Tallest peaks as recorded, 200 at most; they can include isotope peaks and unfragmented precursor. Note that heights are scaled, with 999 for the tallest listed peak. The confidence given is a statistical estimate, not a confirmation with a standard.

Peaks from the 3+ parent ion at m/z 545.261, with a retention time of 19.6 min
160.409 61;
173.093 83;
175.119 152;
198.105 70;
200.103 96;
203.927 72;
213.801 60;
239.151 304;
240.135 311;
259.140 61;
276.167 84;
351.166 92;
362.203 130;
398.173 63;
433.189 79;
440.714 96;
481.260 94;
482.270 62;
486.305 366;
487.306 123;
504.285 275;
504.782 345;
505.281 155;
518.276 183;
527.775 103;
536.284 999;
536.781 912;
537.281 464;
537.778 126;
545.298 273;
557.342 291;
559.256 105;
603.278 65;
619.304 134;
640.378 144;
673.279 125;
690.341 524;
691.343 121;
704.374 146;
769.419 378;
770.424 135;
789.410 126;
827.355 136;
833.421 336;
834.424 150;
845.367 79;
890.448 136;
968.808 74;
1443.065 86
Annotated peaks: 362.203 [y3 +SQK], 619.304 [y5 +QE], 690.341 [y6 +A], 789.410 [y7 +V], 673.279 [b6], 845.367 [b8 +AT], 173.093 [y3-NH3^2], 240.135 [b2-H2O], 827.355 [b8-H2O], 691.343 [y6+i]
Rank 1: EKADNDATVAQESQK 90%
Modifications: none
Formula: C65H108N20O29
Share of listed intensity explained: 18%
Source protein: TolA-like protein, putative (EHI_052780, C4M3R7)
Residues: 260-274
Taxon: Entamoeba histolytica
Observed mass: 1632.761 Da

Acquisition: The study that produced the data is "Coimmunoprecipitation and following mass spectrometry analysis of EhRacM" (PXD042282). The analysed material came from Entamoeba histolytica HM-1:IMSS. The sample: strain: HM-1:IMSS; material: trophozoites; genotype: empty vector (pEhEx-HA mock); treatment: DSP crosslinking; medium: BIS medium; extract: anti-HA co-immunoprecipitation eluate. Protease used: trypsin. Data were collected on Orbitrap Fusion Lumos.